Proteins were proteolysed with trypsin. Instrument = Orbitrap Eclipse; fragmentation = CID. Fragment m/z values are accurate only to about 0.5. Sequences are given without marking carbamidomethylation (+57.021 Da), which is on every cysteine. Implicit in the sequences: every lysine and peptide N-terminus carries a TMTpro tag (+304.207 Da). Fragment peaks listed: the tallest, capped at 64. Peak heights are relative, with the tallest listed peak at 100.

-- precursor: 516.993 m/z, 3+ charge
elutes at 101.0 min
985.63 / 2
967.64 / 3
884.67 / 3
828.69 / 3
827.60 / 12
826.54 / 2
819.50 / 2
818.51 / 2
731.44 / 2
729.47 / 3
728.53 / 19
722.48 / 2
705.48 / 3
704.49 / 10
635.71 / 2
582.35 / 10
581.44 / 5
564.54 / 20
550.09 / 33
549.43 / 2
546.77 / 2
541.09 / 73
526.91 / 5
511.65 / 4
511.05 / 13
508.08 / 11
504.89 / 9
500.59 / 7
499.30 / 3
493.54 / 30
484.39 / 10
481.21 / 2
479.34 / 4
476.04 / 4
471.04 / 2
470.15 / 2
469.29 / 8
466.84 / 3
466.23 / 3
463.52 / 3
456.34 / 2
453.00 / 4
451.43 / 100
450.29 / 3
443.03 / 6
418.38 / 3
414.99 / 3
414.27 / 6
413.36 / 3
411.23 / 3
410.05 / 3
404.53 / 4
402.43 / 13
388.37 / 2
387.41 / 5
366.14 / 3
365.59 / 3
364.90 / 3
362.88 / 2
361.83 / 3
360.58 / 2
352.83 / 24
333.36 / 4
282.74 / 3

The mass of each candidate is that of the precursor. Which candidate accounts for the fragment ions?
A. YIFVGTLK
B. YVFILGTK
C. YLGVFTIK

YIFVGTLK, labeled A.

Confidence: very high, 99%
Fragment ions:
451.43: y1 +K
564.54: y2 +L
722.48: y4 +GT
361.83: y4^2+
581.44: b2 +YI
728.53: b3 +F
827.60: b4 +V
884.67: b5 +G
985.63: b6 +T
493.54: b6^2+
550.09: b7^2+ +L
352.83: y4-H2O^2+
402.43: y5-H2O^2+
967.64: b6-H2O
484.39: b6-H2O^2+
541.09: b7-H2O^2+ or y7^2+
511.05: parent-H2O^3+
729.47: b3 M+1
828.69: b4 M+1